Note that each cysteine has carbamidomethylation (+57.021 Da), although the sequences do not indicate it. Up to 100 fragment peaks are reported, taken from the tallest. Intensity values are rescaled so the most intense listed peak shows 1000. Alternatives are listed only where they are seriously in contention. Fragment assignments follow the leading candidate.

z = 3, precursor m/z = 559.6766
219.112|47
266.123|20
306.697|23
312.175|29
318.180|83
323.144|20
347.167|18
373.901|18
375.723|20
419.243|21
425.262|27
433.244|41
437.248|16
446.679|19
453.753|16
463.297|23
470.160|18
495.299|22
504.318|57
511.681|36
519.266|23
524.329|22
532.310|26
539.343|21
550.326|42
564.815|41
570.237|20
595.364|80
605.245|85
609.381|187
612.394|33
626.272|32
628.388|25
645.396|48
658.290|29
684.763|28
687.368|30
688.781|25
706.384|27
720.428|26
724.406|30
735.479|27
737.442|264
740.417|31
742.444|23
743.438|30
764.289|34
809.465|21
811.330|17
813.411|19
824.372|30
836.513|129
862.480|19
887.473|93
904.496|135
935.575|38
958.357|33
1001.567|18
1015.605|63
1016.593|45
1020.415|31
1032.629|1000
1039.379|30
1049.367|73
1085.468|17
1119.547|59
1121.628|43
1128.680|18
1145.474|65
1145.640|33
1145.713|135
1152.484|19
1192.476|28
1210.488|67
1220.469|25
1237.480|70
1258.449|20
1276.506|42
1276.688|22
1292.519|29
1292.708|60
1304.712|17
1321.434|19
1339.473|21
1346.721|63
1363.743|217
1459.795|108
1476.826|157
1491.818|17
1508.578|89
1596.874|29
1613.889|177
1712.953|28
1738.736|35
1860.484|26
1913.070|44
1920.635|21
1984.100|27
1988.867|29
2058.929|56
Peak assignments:
312.175: y2 +HR
425.262: y3 +L
609.381: y5 +AL
737.442: y6 +Q
836.513: y7 +V
935.575: y8 +V
1032.629: y9 +P
1145.713: y10 +I
433.244: b4
532.310: b5 +V
645.396: b6 +I
742.444: b7 +P
1015.605: y9-NH3
1128.680: y10-NH3
743.438: b14-NH3++
504.318: a5
318.180: internal AFV
Proposed peptide: TLAFVIPVVQALLHR (0.99)
Formula: C80H133N21O18
Error: -3.4 ppm
Explained intensity: 39%
Bond coverage: 9 of 14

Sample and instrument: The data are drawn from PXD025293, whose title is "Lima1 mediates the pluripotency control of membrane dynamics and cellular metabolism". The origin of the sample is Mus musculus. Conditions of this sample: treatment: proximity-dependent biotinylation of Lima1 interactors; extract: anti-biotin antibody enrichment of biotinylated peptides. Proteins were subjected to digestion with trypsin. Acquisition instrument: timsTOF Pro. Note that fragments of known charge are reported as if singly charged.